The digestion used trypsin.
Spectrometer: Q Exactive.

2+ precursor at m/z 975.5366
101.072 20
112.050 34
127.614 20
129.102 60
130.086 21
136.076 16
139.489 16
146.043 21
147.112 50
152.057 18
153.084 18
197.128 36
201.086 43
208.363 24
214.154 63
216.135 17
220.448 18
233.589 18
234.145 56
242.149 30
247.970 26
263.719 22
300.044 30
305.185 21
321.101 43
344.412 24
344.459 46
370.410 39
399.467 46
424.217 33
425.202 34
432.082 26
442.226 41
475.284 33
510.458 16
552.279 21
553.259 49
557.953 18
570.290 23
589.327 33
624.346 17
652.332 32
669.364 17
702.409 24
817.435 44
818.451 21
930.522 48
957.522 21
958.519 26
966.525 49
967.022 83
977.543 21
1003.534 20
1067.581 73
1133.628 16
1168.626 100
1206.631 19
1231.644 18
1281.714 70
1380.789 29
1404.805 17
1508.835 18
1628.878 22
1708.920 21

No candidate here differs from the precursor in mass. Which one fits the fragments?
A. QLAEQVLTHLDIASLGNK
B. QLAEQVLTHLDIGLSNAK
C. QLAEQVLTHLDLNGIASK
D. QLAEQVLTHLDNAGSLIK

C: QLAEQVLTHLDLNGIASK.

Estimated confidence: 99%
Peaks accounted for:
mz,ion
1168.626,y11
967.022,prec-17(2+)
1067.581,y10
1281.714,y12
214.154,a2
129.102,y1-18
234.145,y2
147.112,y1
553.259,b5-17
966.525,prec-18(2+)
930.522,y9
817.435,y8
201.086,AE internal
442.226,b4
425.202,b4-17
589.327,y6
424.217,b4-18
475.284,y5
652.332,b6-17
242.149,b2
1380.789,y13
702.409,y7
570.290,b5
1628.878,b15-17
1708.920,y16
305.185,y3
552.279,b5-18
130.086,y1-17
101.072,a1
1508.835,y14
1231.644,b11-17
216.135,y2-18
669.364,b6
1133.628,b10